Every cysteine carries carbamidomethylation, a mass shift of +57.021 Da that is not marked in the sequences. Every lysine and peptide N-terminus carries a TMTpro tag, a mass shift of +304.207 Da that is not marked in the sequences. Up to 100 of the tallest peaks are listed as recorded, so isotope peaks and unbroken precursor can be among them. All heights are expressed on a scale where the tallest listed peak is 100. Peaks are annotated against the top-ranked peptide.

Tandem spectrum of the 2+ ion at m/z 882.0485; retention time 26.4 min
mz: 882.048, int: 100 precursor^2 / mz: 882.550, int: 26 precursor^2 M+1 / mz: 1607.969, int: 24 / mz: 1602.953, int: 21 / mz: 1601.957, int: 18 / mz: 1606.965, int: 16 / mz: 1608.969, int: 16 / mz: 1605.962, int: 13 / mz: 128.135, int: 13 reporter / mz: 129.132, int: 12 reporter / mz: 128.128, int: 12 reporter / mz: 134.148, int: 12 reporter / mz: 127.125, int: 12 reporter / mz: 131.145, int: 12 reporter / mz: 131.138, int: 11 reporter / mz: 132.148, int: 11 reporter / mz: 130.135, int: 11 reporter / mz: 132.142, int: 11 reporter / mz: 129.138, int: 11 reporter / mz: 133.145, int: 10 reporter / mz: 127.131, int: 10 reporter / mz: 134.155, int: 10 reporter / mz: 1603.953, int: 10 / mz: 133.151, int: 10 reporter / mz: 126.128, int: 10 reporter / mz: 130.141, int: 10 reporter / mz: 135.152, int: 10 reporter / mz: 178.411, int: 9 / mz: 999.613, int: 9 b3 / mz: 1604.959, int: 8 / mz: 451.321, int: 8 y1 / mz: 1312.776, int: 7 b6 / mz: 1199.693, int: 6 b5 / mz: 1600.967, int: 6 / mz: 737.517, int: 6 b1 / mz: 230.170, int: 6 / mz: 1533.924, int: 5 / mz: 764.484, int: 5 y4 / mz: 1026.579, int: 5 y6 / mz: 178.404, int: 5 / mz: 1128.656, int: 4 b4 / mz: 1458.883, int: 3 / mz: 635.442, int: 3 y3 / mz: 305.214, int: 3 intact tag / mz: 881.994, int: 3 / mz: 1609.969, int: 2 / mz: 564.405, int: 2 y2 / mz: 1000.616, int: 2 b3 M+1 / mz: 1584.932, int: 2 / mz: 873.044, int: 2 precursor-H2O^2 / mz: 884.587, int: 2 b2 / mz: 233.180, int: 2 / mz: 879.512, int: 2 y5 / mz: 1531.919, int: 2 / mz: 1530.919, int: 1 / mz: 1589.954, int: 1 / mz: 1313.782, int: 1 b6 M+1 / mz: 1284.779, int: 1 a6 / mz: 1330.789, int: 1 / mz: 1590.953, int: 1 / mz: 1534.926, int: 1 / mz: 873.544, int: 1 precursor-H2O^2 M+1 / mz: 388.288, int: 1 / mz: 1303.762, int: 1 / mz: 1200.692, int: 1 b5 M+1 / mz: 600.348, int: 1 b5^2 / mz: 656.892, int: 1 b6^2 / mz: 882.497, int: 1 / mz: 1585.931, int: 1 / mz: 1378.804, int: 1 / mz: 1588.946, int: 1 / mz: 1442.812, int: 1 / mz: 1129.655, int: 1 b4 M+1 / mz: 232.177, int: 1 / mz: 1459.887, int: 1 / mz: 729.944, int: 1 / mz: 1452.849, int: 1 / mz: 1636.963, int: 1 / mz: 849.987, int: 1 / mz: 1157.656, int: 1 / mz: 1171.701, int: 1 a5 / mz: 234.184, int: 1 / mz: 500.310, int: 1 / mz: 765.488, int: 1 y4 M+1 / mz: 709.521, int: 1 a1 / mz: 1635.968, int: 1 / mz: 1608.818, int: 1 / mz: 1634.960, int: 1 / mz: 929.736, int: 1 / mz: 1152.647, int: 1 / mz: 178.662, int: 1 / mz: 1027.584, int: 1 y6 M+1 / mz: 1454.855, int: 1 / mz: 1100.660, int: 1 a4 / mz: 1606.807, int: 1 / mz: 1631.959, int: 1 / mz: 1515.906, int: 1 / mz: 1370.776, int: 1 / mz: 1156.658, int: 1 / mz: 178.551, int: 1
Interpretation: KFDEALK
Est. probability: 0.99
Lower-ranked matches: none found
Formula: C63[13C]21H138N12[15N]6O21; Mass error: +0.8 ppm; Backbone bonds with an ion: 6 of 6; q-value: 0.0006

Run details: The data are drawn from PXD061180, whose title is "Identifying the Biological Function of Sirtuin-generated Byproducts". Species: Homo sapiens. Experimental condition: strain: HCT116; material: cell lysate; extract: soluble fraction after 48-58 °C heat gradient; multiplexed treatments: water control, O-acetyl-ADP-ribose, ADP-ribose, nicotinamide, NAD, AMP (1 mM each). The enzyme used for digestion was trypsin. Instrument: Orbitrap Fusion Lumos (fragmentation by HCD).